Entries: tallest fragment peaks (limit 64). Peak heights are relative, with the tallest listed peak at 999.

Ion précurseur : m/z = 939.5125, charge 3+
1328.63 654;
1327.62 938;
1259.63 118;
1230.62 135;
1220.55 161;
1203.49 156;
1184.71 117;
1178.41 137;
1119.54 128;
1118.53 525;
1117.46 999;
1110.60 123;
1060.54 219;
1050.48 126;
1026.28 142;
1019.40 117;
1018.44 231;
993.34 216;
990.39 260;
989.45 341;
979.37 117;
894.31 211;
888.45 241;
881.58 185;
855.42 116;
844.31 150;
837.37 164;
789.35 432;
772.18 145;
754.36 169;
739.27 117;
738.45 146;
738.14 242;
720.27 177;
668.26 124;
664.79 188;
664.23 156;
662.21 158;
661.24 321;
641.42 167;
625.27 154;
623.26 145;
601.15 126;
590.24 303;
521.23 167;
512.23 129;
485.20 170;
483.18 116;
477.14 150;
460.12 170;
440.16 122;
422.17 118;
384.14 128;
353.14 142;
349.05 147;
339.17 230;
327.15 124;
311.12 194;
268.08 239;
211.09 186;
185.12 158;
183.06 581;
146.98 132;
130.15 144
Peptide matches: {"VLNGLKETYN(+0.98)SLGVPIGATVQAIQAMK": "85%"}
Mods: deamidation on N10; Elemental formula: C125H210N32O39S; Calculated monoisotopic mass: 2815.5154 Da; Precursor mass error: +0.1 ppm; Explained intensity: 58%; Cleavages seen: 19 of 26; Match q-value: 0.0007; Protein match: Allophycocyanin, beta subunit (Tery_3649, Q10YG1); Location: 108-134; Species: Trichodesmium erythraeum; Precursor neutral mass: 2815.516 Da
Annotation:
146.98	y1+
349.05	y3+
477.14	y4+
590.24	y5+
661.24	y6+
789.35	y7+
888.45	y8+
989.45	y9+
1060.54	y10+
1117.46	y11+
1230.62	y12+
1327.62	y13+
664.79	y13++
327.15	b3+
384.14	b4+
625.27	b6+
754.36	b7+
855.42	b8+
1018.44	b9+
1220.55	b11+
460.12	y4-NH3+
837.37	b8-H2O+
1203.49	b11-NH3+
185.12	a2+
662.21	y6+ M+1
990.39	y9+ M+1
1019.40	b9+ M+1
1118.53	y11+ M+1
1328.63	y13+ M+1

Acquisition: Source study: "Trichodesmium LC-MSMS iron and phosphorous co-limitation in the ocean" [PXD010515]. In terms of species, the sample is from Trichodesmium erythraeum IMS101. The sample: strain: IMS101. Proteolysis was carried out with trypsin. Tandem mass spectra were obtained on Orbitrap Fusion. MS2 resolution: low (0.5 m/z tolerance).